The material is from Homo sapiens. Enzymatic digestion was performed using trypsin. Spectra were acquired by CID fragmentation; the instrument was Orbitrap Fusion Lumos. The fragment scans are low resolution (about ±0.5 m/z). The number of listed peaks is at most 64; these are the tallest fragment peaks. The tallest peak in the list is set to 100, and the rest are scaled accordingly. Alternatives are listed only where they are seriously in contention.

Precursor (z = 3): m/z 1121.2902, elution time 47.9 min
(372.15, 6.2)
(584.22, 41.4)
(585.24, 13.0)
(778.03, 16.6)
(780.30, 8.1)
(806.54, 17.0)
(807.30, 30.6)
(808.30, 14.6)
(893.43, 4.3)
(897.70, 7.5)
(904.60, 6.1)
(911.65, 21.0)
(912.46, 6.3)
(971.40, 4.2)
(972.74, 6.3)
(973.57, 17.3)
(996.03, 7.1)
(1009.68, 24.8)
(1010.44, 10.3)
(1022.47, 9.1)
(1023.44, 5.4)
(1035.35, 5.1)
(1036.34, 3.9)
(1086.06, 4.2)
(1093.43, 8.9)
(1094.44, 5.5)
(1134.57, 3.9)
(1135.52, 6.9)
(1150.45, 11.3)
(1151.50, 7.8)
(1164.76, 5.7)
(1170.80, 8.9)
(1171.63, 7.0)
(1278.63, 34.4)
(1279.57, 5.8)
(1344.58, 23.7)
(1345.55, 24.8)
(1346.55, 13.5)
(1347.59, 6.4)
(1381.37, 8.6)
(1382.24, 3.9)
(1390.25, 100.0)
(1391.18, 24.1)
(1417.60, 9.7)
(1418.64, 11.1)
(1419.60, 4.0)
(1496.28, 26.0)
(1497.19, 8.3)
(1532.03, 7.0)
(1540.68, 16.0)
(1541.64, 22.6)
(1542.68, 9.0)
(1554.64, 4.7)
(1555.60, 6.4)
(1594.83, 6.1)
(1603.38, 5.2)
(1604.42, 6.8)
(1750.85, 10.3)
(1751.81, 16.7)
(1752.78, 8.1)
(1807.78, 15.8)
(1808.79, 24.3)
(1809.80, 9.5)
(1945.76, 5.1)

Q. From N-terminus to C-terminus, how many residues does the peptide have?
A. The peptide has 31 residues.

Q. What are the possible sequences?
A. (+229.16)-AAPDPVLEAGPVAHGPLPVPLVLDNGSFQVR 99%

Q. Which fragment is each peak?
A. 807.30 y7 | 1035.35 y9 | 1134.57 y10 | 1344.58 y12 | 1540.68 y14 | 1750.85 y16 | 1807.78 y17 | 904.60 y17 2+ | 1135.52 y22 2+ | 1170.80 y23 2+ | 1390.25 y27 2+ | 1496.28 y29 2+ | 372.15 b2 | 584.22 b4 | 780.30 b6 | 893.43 b7 | 1022.47 b8 | 1093.43 b9 | 1150.45 b10 | 1417.60 b13 | 1554.64 b14 | 778.03 b14 2+ | 806.54 b15 2+ | 911.65 b17 2+ | 1009.68 b19 2+ | 1278.63 b24 2+ | 585.24 b4 13C | 808.30 y7 13C | 1023.44 b8 13C | 1036.34 y9 13C | 1094.44 b9 13C | 1151.50 b10 13C | 1345.55 y12 13C

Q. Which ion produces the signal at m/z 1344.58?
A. What appears at m/z 1344.58 is y12, namely the last 12 residues (PLVLDNGSFQVR), charge 1+.